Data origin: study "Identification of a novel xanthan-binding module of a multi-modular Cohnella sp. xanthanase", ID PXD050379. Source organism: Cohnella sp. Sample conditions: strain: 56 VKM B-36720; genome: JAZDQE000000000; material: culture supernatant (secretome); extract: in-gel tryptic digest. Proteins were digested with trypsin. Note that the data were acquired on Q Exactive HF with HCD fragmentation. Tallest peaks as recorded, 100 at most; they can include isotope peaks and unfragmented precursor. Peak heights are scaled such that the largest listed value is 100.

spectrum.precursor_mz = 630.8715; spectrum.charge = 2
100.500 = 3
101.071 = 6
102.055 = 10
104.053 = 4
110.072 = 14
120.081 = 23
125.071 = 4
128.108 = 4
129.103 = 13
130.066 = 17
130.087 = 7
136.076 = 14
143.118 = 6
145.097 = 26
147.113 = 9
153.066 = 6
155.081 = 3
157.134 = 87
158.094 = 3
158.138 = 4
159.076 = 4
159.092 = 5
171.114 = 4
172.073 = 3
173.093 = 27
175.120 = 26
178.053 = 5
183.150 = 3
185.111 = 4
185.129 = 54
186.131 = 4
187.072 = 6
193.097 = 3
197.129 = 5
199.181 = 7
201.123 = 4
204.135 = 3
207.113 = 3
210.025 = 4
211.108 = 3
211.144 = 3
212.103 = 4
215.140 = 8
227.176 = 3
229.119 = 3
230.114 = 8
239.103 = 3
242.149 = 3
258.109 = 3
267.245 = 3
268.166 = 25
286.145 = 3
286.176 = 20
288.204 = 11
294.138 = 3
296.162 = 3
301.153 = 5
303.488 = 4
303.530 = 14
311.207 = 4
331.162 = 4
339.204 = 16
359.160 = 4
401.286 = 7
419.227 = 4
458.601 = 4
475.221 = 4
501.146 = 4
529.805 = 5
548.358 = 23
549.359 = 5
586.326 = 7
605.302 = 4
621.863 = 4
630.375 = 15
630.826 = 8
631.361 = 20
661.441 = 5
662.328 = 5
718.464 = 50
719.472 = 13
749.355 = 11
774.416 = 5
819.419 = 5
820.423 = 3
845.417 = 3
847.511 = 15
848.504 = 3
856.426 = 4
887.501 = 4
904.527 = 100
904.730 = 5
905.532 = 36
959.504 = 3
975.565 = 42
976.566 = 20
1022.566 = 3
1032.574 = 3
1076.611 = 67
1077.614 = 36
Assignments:
- y1, 175.12
- y2, 288.20
- y3, 401.29
- y4, 548.36
- y5, 661.44
- y6, 718.46
- y7, 847.51
- y8, 904.53
- y9, 975.57
- y10, 1076.61
- b2, 185.13
- b3, 286.18
- y1-NH3, 158.09
- y8-NH3, 887.50
- y10-H2O++, 529.81
- b3-H2O, 268.17
- b4-H2O, 339.20
- a2, 157.13
- precursor-H2O++, 621.86
- int(GI-CO), 143.12
- int(TA-CO), 145.10
- int(TA-H2O), 155.08
- int(GE-CO), 159.08
- int(GI), 171.11
- int(TA), 173.09
- int(GE), 187.07
- int(IT-H2O), 197.13
- int(II-CO), 199.18
- int(TAG-H2O), 212.10
- int(IT), 215.14
- int(II), 227.18
- int(TAG), 230.11
- int(AGE), 258.11
- int(TAGE), 359.16
- E immonium, 102.06
- F immonium, 120.08
- a2 isotope, 158.14
- b2 isotope, 186.13
- y4 isotope, 549.36
- y6 isotope, 719.47
- y8 isotope, 905.53
- y9 isotope, 976.57
- y10 isotope, 1077.61
Assignment: AITAGEGIFIIR
Match probability: 99%
Mods: none; Share of listed intensity explained: 72%; Observed mass: 1259.728 Da